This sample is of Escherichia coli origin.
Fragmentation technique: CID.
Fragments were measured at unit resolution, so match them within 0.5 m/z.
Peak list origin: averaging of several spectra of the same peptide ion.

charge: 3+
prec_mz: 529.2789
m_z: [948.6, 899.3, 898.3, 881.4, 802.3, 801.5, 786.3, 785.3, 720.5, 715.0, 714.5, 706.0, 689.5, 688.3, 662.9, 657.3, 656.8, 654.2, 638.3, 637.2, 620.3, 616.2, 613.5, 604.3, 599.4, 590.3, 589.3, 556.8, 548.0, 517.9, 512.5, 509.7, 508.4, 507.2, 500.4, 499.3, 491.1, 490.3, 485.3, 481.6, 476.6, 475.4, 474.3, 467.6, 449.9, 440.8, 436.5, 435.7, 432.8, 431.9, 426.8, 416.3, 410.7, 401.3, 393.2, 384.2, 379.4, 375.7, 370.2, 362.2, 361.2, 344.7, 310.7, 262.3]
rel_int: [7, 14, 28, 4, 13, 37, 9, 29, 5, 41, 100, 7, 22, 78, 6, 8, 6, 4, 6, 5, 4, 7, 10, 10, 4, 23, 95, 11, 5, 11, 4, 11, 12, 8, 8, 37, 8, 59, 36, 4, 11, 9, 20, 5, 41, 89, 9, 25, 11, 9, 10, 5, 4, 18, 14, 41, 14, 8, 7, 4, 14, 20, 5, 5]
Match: GTDNHLFLVDLVDK
Match probability: 0.99
Elemental formula: C71H112N18O23 | Cleavages seen: 10 of 13 | From protein: Serine hydroxymethyltransferase (glyA, P0A825) | Residues: 313-326 | Order not shown by the fragments: G1-T2, N4-L6
Ion assignments:
y12(2+) 714.5
y5 589.3
b8-18(2+) 440.8
y6 688.3
b9-18(2+) 490.3
b7-18(2+) 384.2
b8(2+) 449.9
y7 801.5
b9(2+) 499.3
b7 785.3
b8 898.3
y5 13C 590.3
y6(2+) 344.7
y4 474.3
y7(2+) 401.3
y3 361.2
b7(2+) 393.2
b8 13C 899.3
y12(3+) 476.6
b10(2+) 556.8
b11(2+) 613.5
b11-18(2+) 604.3
b7 13C 786.3
y4 13C 475.4
y11(2+) 657.3
b5-18 507.2
y8 948.6
b4-18 370.2
b6 638.3
b12(2+) 662.9
b13(2+) 720.5
b8-17 881.4
y3 13C 362.2
b6-18 620.3